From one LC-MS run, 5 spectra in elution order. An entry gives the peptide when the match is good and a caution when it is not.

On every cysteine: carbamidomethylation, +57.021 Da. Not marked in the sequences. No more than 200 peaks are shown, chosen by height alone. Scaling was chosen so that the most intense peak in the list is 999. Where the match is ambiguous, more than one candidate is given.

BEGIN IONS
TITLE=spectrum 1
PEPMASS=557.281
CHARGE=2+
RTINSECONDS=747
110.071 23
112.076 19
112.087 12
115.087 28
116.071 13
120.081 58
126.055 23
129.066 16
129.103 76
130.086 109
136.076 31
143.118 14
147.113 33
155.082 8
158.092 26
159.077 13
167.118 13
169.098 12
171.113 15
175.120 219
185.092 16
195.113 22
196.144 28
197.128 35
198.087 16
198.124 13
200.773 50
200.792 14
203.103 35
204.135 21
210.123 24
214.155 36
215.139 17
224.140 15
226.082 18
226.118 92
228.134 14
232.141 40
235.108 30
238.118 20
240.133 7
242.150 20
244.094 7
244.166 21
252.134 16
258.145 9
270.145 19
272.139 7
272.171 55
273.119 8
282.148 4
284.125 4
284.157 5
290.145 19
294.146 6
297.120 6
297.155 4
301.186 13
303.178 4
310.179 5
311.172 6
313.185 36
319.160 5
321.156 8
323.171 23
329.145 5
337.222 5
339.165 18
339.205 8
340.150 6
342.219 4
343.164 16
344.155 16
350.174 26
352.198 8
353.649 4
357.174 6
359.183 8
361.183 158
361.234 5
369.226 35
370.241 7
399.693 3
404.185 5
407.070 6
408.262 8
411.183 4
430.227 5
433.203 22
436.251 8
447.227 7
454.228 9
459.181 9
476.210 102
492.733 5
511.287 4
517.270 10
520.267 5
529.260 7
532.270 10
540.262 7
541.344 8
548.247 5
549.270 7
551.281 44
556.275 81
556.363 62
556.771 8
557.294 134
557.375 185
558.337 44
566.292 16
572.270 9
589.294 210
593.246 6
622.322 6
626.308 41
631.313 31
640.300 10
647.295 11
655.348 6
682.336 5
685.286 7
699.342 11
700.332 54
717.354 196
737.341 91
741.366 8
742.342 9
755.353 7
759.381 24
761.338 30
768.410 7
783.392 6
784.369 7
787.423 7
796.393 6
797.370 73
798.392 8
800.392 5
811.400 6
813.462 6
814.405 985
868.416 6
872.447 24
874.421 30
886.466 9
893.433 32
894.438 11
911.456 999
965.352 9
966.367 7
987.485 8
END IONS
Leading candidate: no confident match

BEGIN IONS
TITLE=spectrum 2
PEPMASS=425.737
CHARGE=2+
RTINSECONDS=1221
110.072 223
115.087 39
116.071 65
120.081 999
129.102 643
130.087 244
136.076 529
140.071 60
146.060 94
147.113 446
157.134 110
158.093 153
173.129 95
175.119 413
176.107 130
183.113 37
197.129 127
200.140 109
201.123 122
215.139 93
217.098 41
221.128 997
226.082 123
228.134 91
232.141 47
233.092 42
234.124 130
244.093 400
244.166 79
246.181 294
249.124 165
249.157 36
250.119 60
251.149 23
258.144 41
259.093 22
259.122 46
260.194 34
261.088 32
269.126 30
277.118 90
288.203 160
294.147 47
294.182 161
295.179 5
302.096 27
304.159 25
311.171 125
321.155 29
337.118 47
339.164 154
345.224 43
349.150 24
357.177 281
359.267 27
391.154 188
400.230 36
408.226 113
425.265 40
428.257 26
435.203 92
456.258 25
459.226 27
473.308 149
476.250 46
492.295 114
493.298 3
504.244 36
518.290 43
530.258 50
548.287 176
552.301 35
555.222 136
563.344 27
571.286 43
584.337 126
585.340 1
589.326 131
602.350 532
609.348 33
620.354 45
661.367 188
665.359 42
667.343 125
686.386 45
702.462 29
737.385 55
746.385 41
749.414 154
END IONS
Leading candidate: TFENIVK (0.65) or TFENLVK (0.30)
Identified fragments for the leading candidate:
ion	m/z
y1	147.113
y2	246.181
y3	359.267
y4	473.308
y5	602.350
y6	749.414
b2	249.124
y1-H2O	129.102
y1-NH3	130.087
y5-H2O	584.337
a2	221.128
internal ENI-H2O	339.164
internal ENI	357.177
internal FENI	504.244
F immonium	120.081
y5-H2O M+1	585.340

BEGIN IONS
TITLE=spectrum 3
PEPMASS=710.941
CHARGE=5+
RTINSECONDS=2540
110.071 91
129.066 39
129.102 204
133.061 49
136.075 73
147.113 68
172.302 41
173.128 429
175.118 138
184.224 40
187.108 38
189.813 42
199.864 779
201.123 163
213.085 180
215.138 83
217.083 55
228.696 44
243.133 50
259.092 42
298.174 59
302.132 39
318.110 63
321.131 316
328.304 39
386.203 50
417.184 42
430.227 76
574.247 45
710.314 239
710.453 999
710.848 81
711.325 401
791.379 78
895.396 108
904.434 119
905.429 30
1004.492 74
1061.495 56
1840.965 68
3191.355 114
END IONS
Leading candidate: no reliable match

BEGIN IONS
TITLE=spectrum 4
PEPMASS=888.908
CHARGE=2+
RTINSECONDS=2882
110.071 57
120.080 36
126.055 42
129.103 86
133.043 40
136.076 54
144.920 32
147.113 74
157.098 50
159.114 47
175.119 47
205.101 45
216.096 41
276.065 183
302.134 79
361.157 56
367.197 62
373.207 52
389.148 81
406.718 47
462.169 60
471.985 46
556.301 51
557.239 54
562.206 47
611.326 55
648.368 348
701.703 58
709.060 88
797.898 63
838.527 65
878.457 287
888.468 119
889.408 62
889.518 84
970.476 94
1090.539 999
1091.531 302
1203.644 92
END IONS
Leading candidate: TMQSCMVQYPALYGK (0.60)
Identified fragments:
ion	m/z
y1	147.113
y3	367.197
y6	648.368
b3	361.157
y1-H2O	129.103
a2	205.101
C(cam) immonium	133.043
Y immonium	136.076

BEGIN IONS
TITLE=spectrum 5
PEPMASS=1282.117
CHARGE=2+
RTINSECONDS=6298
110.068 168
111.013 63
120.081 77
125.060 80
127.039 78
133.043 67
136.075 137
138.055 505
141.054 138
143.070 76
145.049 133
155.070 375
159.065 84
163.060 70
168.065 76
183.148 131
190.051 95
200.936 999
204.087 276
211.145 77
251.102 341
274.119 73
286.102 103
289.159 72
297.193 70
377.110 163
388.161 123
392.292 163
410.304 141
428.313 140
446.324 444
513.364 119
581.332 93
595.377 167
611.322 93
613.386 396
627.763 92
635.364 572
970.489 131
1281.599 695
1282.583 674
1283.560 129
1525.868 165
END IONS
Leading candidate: unassigned

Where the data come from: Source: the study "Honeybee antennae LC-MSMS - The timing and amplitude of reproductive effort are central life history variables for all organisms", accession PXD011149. Sampled organism(s): Apis mellifera. The study asks why honey bees selected for royal jelly production raise far more queens, focusing on sensory differences in nurse bees. Antennal proteomes of nurse bees from unselected Italian bees and royal jelly bees (3 colonies each) were compared by label-free quantification. The protein sample was treated with trypsin for digestion. MS used: Q Exactive.